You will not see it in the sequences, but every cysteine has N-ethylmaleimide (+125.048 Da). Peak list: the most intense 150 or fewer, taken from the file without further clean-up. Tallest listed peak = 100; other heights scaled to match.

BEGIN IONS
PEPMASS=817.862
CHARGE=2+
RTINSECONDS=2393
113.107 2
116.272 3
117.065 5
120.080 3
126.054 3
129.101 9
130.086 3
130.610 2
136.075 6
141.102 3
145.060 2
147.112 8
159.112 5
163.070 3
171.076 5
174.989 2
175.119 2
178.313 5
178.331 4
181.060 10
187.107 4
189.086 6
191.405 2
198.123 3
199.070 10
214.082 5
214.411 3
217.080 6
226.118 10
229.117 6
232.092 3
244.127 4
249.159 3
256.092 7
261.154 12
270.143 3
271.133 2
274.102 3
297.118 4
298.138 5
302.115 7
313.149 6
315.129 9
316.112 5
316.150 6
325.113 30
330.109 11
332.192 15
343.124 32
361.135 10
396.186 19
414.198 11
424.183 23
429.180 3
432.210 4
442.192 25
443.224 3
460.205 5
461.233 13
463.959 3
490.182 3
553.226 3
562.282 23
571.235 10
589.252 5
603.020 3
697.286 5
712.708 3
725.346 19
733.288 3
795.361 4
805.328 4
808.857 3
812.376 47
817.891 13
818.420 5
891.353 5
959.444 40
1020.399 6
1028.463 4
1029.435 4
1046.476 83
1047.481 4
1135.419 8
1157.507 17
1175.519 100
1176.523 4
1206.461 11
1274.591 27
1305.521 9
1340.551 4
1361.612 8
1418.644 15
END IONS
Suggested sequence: Q[+0.9840]SGSVESFSYTEANK
Match confidence: near certain
Monoisotopic mass: 1633.7108 Da
Explained intensity: 70%
Cleavages seen: 13 of 14
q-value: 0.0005
Precursor neutral mass: 1633.709 Da
Order not shown by the fragments: Q1-S2
Fragment annotation: 117.065 is int SG-CO, 120.080 is imm(F), 129.101 is y1-H2O, 130.086 is y1-NH3, 136.075 is imm(Y), 145.060 is int SG, 147.112 is y1, 159.112 is int SV-CO, 187.107 is int SV, 189.086 is a2, 199.070 is b2-H2O, 214.082 is int SGS-H2O, 217.080 is b2, 229.117 is int VE, 232.092 is int SGS, 244.127 is y2-NH3, 256.092 is b3-H2O, 261.154 is y2, 274.102 is b3, 297.118 is int EAN-H2O, 298.138 is int SVE-H2O, 315.129 is int EAN, 316.150 is int SVE, 332.192 is y3, 343.124 is b4-H2O, 361.135 is b4, 432.210 is a5, 442.192 is b5-H2O, 443.224 is y4-H2O, 460.205 is b5, 461.233 is y4, 562.282 is y5, 571.235 is b6-H2O, 589.252 is b6, 725.346 is y6, 805.328 is b8-H2O, 808.857 is parent-H2O^2+, 812.376 is y7, 959.444 is y8, 1028.463 is y9-H2O, 1046.476 is y9, 1047.481 is y9 M+1, 1157.507 is y10-H2O, 1175.519 is y10, 1176.523 is y10 M+1, 1274.591 is y11, 1361.612 is y12, 1418.644 is y13

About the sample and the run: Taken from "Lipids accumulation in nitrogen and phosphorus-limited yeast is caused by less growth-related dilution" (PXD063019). Species in the dataset: Yarrowia lipolytica and Rhodotorula toruloides. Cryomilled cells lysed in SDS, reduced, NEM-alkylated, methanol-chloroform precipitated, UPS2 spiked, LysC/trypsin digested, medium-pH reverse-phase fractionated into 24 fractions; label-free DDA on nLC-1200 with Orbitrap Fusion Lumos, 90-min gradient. Sample conditions: strain: IFO0880; material: cells; method: label-free data-dependent acquisition, Orbitrap Fusion Lumos. Protein cleavage by trypsin. Precursors were fragmented using HCD.